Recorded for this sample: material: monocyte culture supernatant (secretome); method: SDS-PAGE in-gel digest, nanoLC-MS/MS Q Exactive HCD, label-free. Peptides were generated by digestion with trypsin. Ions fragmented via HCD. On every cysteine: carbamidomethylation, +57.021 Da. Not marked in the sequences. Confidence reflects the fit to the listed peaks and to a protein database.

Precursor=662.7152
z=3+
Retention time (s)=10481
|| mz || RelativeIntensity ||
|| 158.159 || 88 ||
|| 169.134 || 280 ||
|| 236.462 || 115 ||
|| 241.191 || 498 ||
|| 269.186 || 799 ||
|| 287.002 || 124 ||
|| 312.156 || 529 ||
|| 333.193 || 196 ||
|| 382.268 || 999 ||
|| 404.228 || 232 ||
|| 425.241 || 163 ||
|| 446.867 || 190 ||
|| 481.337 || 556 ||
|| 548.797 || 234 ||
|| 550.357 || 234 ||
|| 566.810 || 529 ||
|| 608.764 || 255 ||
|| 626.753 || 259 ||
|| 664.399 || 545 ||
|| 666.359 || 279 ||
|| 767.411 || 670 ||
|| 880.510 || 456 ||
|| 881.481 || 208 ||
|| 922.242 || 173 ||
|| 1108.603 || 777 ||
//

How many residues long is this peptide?
Length: 17 residues.

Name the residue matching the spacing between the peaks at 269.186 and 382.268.
Peak-to-peak difference 113.082; matches leucine or isoleucine (L/I), residue mass 113.084.

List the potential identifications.
(ac)-LLIVSNPVDILTYVAWK (85%); else (ac)-LIIVSNPVDILTYVAWK (15%)
Mass alone cannot separate the I and L versions.

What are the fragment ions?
{"241.191": "a2", "269.186": "b2", "312.156": "int. PVD", "333.193": "y2", "382.268": "b3", "404.228": "y3", "425.241": "int. PVDI", "481.337": "b4", "550.357": "b5-H2O", "664.399": "b6-H2O", "666.359": "y5", "767.411": "y6", "1108.603": "y9"}

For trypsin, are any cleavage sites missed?
Zero missed sites.